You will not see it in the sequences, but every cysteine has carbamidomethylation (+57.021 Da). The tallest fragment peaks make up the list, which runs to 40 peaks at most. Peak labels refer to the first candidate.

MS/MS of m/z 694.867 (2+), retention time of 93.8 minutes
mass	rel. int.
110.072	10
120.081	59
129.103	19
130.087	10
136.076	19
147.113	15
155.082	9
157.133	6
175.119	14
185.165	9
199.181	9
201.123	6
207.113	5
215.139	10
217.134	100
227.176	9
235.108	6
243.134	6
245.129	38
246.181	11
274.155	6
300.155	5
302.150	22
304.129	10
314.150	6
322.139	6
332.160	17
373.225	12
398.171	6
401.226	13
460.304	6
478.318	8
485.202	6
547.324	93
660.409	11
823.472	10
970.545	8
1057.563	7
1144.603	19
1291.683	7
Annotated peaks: immonium F (120.081), y1-H2O (129.103), y1-NH3 (130.087), immonium Y (136.076), y1 (147.113), int PG (155.082), int FS-CO (207.113), a2 (217.134), int FS (235.108), b2 (245.129), y2 (246.181), int PGF (302.150), int FSS-H2O (304.129), b3-H2O (314.150), int FSS (322.139), b3 (332.160), int SFY (398.171), int SSFY (485.202), y5 (547.324), y6 (660.409), y7 (823.472), y8 (970.545), y9 (1057.563), y10 (1144.603), y11 (1291.683)
First choice: PFSSFYLPGFVK (very high)
Molecular formula: C71H97N13O16 | Share of listed intensity explained: 80% | Cleavages seen: 9 of 11 | Protein: 26S proteasome non-ATPase regulatory subunit 5 (PSMD5, Q16401) | Residues the ladder does not order: P8-F10

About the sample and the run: The origin of the sample is Homo sapiens. Fragmented using HCD.